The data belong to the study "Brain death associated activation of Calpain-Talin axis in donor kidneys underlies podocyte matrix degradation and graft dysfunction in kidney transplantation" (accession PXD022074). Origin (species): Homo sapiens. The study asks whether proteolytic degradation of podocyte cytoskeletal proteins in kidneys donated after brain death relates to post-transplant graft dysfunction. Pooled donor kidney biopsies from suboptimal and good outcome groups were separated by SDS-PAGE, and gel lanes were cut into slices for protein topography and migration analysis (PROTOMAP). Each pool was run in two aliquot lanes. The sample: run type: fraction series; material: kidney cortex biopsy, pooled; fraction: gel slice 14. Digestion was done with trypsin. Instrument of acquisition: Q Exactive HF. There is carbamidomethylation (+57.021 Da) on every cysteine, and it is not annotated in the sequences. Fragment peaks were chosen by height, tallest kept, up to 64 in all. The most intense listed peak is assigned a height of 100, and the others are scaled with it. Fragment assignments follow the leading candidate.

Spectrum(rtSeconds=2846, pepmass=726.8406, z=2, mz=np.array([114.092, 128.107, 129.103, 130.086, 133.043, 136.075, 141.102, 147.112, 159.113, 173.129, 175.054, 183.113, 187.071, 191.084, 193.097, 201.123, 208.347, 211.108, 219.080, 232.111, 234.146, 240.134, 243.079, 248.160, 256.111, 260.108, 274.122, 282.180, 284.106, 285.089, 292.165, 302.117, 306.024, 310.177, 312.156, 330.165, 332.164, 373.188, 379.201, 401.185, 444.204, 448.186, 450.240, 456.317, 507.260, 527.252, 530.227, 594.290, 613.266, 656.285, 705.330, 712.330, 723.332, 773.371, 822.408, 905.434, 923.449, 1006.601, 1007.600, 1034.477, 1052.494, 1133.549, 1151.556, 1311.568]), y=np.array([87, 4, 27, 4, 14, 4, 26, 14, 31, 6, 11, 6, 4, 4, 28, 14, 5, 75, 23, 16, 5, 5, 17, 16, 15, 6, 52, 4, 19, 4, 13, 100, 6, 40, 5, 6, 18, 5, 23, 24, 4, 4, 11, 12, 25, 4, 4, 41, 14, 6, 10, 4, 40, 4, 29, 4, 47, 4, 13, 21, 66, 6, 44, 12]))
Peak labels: 147.112 [y1], 248.160 [y2], 379.201 [y3], 450.240 [y4], 507.260 [y5], 594.290 [y6], 723.332 [y7], 822.408 [y8], 923.449 [y9], 1052.494 [y10], 1151.556 [y11], 302.117 [b2], 401.185 [b3], 530.227 [b4], 129.103 [y1-H2O], 130.086 [y1-NH3], 905.434 [y9-H2O], 1034.477 [y10-H2O], 1133.549 [y11-H2O], 284.106 [b2-H2O], 613.266 [b5-H2O], 712.330 [b6-H2O], 114.092 [a1], 274.122 [a2], 373.188 [a3], 173.129 [int TV-CO], 183.113 [int TV-H2O], 201.123 [int TV], 232.111 [int CV-CO], 260.108 [int CV], 312.156 [int VET-H2O], 330.165 [int VET], 133.043 [Imm-C(cam)]
Candidate sequences:
1) [Acetyl]-VCVETVESGAMTK - moderate, 80%
Neutral mass: 1451.667 Da